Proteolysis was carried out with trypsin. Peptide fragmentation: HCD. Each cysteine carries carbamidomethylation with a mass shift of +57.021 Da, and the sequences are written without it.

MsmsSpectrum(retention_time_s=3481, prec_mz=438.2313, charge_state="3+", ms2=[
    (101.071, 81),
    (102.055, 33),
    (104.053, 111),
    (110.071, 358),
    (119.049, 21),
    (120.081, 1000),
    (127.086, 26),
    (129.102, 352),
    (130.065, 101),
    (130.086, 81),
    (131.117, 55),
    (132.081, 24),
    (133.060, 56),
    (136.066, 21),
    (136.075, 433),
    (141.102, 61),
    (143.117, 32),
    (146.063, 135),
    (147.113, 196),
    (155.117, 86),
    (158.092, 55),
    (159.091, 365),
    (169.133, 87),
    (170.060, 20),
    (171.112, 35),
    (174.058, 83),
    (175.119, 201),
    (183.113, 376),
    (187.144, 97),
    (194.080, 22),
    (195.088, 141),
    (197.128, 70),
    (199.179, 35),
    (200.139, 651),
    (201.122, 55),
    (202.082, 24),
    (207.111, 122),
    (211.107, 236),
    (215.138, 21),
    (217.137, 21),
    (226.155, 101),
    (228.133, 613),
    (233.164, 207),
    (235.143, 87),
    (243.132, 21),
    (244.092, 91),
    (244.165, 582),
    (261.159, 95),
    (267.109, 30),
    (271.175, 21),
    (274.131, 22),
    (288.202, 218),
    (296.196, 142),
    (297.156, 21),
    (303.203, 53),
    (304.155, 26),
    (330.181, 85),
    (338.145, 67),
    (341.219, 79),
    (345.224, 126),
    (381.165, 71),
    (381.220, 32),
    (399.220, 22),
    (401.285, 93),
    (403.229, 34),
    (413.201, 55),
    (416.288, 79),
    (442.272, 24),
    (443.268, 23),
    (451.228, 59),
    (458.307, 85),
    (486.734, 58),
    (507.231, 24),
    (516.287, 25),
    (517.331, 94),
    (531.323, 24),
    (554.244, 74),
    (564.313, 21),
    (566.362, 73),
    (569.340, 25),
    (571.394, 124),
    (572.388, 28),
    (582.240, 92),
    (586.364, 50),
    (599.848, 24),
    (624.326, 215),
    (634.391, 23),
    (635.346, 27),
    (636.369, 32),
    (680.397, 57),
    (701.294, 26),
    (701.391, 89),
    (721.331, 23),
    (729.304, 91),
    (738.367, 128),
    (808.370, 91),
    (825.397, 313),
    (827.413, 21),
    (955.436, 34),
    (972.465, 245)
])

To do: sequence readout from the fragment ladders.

The precursor ion at m/z 438.2313 carries charge 3+, so its neutral mass is 1311.672 Da.

With water plus a proton (19.018) as the starting point, the y ladder from the C-terminus reads:
y1 147.113: +128.095 = K
y2 244.165: +97.052 = P
y3 381.220: +137.055 = H
y5 624.326: +243.106 = possibly D + K, or G + W
y6 738.367: +114.041 = N
y7 825.397: +87.030 = S
y8 972.465: +147.068 = F
MH+ - last y ion: 340.21 = a stretch of undetermined residues

b ions in order from the N-terminus, measured from a proton (1.007):
b2 228.133: +227.126 = possibly A + R, or L/I + N, or Q + V
b3 341.219: +113.086 = L/I

So far the sequence reads <gap 227.126>LFSN<gap 243.106>HPK, with masses in place of the unread parts. Mass does not tell L from I, so L stands for either.

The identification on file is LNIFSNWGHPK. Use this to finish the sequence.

Gap 227.126 -> LN (227.127)
Gap 243.106 -> WG (243.101)
Peptide mass: 1311.672 Da (calculated).

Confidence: near certain, 99%
Ions assigned:
imm(H): 110.071
imm(F): 120.081
y1-H2O: 129.102
y1-NH3: 130.086
y1: 147.113
imm(W): 159.091
int(GH): 195.088
a2: 200.139
int(SN): 202.082
b2-NH3: 211.107
y2-H2O: 226.155
b2: 228.133
int(IF-CO): 233.164
y2: 244.165
int(IF): 261.159
y5-NH3^2: 304.155
b3: 341.219
int(WGH): 381.165
y3: 381.220
y7^2: 413.201
y8^2: 486.734
y5: 624.326
y6-NH3: 721.331
y6: 738.367
y7-NH3: 808.370
y7: 825.397
y8-NH3: 955.436
y8: 972.465